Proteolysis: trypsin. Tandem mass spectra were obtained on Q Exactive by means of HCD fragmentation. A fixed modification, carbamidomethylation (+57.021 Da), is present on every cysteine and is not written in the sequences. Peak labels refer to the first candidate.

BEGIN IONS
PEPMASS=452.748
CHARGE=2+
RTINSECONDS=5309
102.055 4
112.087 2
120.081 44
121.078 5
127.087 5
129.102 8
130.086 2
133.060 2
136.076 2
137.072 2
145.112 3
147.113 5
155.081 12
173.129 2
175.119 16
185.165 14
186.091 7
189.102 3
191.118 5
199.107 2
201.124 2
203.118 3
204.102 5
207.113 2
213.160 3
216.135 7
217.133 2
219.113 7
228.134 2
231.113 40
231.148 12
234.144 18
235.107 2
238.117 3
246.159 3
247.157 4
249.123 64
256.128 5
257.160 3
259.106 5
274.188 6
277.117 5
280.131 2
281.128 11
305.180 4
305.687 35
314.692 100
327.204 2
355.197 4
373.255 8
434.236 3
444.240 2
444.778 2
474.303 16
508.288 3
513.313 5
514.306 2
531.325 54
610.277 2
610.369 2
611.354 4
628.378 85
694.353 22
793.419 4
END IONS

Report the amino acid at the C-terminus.
Arginine [R].

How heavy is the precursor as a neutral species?
Take the m/z, subtract 1.00728, multiply what remains by 2, and you get 903.481 Da.

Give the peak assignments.
175.119: y1
274.188: y2
373.255: y3
474.303: y4
531.325: y5
628.378: y6
314.692: y6++
277.117: b2
257.160: y2-NH3
513.313: y5-H2O
610.369: y6-H2O
611.354: y6-NH3
305.687: y6-H2O++
259.106: b2-H2O
102.055: a1
249.123: a2
127.087: internal-PG-CO
155.081: internal-PG
173.129: internal-TV-CO
201.124: internal-TV
238.117: internal-PGT-H2O
256.128: internal-PGT
355.197: internal-PGTV
112.087: R-NH3 immonium
120.081: F immonium

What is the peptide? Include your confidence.
EFPGTVVR - high

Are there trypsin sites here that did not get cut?
It has none.